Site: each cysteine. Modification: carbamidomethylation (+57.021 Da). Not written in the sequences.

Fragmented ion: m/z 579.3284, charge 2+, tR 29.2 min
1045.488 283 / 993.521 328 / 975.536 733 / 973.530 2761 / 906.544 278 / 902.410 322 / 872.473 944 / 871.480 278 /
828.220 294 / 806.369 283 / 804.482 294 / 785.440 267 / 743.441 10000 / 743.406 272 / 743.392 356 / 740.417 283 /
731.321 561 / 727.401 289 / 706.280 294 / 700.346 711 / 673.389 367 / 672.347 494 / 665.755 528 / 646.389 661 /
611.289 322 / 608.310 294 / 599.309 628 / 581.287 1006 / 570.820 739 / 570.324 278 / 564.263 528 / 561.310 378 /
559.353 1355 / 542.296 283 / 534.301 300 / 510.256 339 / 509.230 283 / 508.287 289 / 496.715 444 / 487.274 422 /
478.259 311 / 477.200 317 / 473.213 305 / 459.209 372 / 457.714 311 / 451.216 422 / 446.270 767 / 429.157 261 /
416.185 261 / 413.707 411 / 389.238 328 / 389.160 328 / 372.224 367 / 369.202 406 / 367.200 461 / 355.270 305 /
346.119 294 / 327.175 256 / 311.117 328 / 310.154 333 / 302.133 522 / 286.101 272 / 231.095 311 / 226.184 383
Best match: ALTEPSLATVR (confident, 99%)
Mods: none | Molecular formula: C50H88N14O17 | Theoretical neutral mass: 1156.6452 Da | Explained intensity: 54% | Bonds covered: 6 of 10 | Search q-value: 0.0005 | Species: Caulobacter vibrioides | Precursor neutral mass: 1156.642 Da | Termini: one end was not made by the enzyme | Order not fixed by the main ion series: A1-L2, A8-R11
Peak labels:
1045.488 283 <?> / 993.521 328 <?> / 975.536 733 <?> / 973.530 2761 <y9> / 906.544 278 <?> / 902.410 322 <?> / 872.473 944 <y8> / 871.480 278 <?> /
828.220 294 <?> / 806.369 283 <?> / 804.482 294 <?> / 785.440 267 <?> / 743.441 10000 <y7> / 743.406 272 <?> / 743.392 356 <?> / 740.417 283 <?> /
731.321 561 <?> / 727.401 289 <?> / 706.280 294 <?> / 700.346 711 <?> / 673.389 367 <?> / 672.347 494 <?> / 665.755 528 <?> / 646.389 661 <y6> /
611.289 322 <?> / 608.310 294 <?> / 599.309 628 <b6> / 581.287 1006 <b6-H2O> / 570.820 739 <p-NH3++> / 570.324 278 <p-H2O++> / 564.263 528 <?> / 561.310 378 <?> /
559.353 1355 <y5> / 542.296 283 <?> / 534.301 300 <?> / 510.256 339 <?> / 509.230 283 <?> / 508.287 289 <?> / 496.715 444 <?> / 487.274 422 <y9++> /
478.259 311 <y9-H2O++> / 477.200 317 <?> / 473.213 305 <?> / 459.209 372 <?> / 457.714 311 <?> / 451.216 422 <?> / 446.270 767 <y4> / 429.157 261 <?> /
416.185 261 <?> / 413.707 411 <?> / 389.238 328 <?> / 389.160 328 <?> / 372.224 367 <y7++> / 369.202 406 <?> / 367.200 461 <?> / 355.270 305 <?> /
346.119 294 <?> / 327.175 256 <?> / 311.117 328 <?> / 310.154 333 <?> / 302.133 522 <?> / 286.101 272 <?> / 231.095 311 <int TE> / 226.184 383 <?>

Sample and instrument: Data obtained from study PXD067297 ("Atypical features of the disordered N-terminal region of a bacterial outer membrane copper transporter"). This sample is of Caulobacter vibrioides NA1000 origin. Sample details: strain: NA1000; medium: PYE. The digest was prepared with trypsin. These spectra were measured on timsTOF Pro.